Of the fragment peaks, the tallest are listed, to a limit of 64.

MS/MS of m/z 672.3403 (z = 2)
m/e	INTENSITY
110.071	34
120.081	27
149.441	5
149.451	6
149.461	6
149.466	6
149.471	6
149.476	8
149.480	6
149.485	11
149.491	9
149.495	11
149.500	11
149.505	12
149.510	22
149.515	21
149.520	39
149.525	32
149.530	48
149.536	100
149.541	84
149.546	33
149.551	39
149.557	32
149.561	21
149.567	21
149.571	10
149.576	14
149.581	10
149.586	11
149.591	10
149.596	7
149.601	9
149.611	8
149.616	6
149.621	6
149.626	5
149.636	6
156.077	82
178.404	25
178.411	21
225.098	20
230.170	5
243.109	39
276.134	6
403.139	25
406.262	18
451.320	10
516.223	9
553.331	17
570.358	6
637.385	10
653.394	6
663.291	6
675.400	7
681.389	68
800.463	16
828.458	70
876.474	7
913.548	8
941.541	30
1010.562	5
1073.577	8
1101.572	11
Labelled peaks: {"immonium H": 110.07, "immonium F": 120.08, "y1": 156.08, "y2-H2O": 225.10, "y2": 243.11, "y3": 403.14, "b1": 406.26, "y4": 516.22, "b2": 553.33, "a3": 653.39, "y5": 663.29, "b3": 681.39, "a4": 800.46, "b4": 828.46, "a5": 913.55, "b5": 941.54, "a6": 1073.58, "b6": 1101.57}
Best hit: [TMTpro]-TFQFLC[Carbamidomethyl]SH
Estimated confidence: 99%
Mods: a TMTpro tag on the N-terminus and carbamidomethylation on C6
Mass error: -0.3 ppm
Share of listed intensity explained: 38%
Bond coverage: 7 of 7
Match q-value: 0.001
Source protein: Gem-associated protein 4 (GEMIN4, P57678)
Position in protein: 918-925
Organism: Homo sapiens
Observed mass: 1342.666 Da

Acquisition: The sample was obtained from Homo sapiens. The study tests whether degrading MDM2 (KTX-049, KT-253) activates p53 more potently than inhibiting it (DS-3032) in Merkel cell carcinoma. In this dataset, virus-positive MCC cell lines MKL-1 and WaGa were treated in triplicate with DMSO, KTX-049 or DS-3032 for 1 or 24 h. Their proteomes were profiled by TMT multiplexing, with each run being one fraction of a cell-line plex. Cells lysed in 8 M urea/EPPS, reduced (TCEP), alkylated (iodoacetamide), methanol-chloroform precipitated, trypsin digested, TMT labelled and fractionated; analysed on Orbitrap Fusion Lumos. Protein digestion was performed with trypsin. Acquisition details: instrument Orbitrap Fusion Lumos, fragmentation HCD.